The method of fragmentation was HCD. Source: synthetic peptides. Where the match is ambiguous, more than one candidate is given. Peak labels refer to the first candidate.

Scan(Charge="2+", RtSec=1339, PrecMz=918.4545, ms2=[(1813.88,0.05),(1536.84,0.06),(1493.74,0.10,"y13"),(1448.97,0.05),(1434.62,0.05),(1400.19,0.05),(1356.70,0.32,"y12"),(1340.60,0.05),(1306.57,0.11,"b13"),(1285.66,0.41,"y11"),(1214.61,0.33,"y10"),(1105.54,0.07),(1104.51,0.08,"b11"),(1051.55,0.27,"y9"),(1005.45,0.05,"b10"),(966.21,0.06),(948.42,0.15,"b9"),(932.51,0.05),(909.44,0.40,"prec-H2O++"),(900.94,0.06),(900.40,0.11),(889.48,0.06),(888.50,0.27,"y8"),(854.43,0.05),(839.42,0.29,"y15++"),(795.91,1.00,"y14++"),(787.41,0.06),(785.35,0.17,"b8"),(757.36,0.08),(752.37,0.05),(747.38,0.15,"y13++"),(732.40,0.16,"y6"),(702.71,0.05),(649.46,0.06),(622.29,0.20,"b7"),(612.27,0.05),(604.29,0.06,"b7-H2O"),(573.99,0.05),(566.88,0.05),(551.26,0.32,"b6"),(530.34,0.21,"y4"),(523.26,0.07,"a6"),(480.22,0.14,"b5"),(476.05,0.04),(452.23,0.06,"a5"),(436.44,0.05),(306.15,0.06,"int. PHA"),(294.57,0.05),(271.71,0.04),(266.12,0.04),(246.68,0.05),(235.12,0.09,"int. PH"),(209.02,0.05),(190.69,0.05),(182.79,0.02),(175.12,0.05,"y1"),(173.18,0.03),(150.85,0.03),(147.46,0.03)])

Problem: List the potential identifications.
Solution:
1. SASPHAAYYGVSDKNLR, high, 99%

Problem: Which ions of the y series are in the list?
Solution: y1, y4, y6, y8, y9, y10, y11, y12, y13, y14 and y15.

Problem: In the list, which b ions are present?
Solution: b5, b6, b7, b8, b9, b10, b11 and b13.

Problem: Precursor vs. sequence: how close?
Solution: We calculate m/z 918.4554, so the error is -1.0 ppm.